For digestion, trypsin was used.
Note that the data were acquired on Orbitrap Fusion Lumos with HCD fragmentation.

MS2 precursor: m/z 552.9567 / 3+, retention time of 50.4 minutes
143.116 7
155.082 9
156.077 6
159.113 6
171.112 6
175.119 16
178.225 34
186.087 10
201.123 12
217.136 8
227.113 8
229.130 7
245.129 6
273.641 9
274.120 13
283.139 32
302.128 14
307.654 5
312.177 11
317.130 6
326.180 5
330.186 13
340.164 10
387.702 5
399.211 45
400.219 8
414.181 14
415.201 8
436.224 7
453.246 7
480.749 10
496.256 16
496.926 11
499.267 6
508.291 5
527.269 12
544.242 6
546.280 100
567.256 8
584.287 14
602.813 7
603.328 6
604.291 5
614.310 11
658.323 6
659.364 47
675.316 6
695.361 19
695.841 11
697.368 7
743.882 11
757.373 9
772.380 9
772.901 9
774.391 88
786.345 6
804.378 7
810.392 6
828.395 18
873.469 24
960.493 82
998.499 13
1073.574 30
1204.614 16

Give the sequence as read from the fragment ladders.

The precursor ion at m/z 552.9567 carries charge 3+, so its neutral mass is 1655.848 Da.

y series, C-terminal residue first, counted from water plus a proton (19.018):
y1 175.119: +156.101 = R
y2 312.177: +137.058 = H
y3 399.211: +87.034 = S
y4 546.280: +147.069 = F
y5 659.364: +113.084 = L/I
y6 774.391: +115.027 = D
y7 873.469: +99.078 = V
y8 960.493: +87.024 = S
y9 1073.574: +113.081 = L/I
y10 1204.614: +131.040 = M
Last y -> MH+ (whole peptide): 452.24 = a gap (residues unknown)

b series (read from the N-terminus; start 1.007, a proton):
b2 171.112: +170.105 = a gap that may be A + V, or G + L/I (this step gives no order)
b 453.246: +282.134 = a gap (residues unknown)
b 584.287: +131.041 = M
b 697.368: +113.081 = L/I
b 998.499: +301.131 = a gap (residues unknown)

These steps get as far as [170.105 Da][282.134 Da]MLSVDLFSHR, leaving the gaps open. Each L may be isoleucine.

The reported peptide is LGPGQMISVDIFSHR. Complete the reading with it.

- LG: calculated 170.106, observed 170.105
- PGQ: calculated 282.133, observed 282.134
Whole peptide: calculated 1655.845 Da, measured 1655.848.

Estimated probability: 99%
What each peak is: {"175.119": "y1", "312.177": "y2", "399.211": "y3", "546.280": "y4", "273.641": "y4^2", "659.364": "y5", "330.186": "y5^2", "774.391": "y6", "387.702": "y6^2", "873.469": "y7", "960.493": "y8", "480.749": "y8^2", "1073.574": "y9", "1204.614": "y10", "602.813": "y10^2", "743.882": "y13^2", "496.256": "y13^3", "171.112": "b2", "453.246": "b5", "584.287": "b6", "697.368": "b7", "998.499": "b10", "658.323": "y11-NH3^2", "436.224": "b5-NH3", "567.256": "b6-NH3", "143.116": "a2", "155.082": "internal-GP", "186.087": "internal-GQ", "201.123": "internal-IS", "283.139": "internal-PGQ", "317.130": "internal-GQM", "340.164": "internal-GPGQ", "414.181": "internal-PGQM", "527.269": "internal-PGQMI"}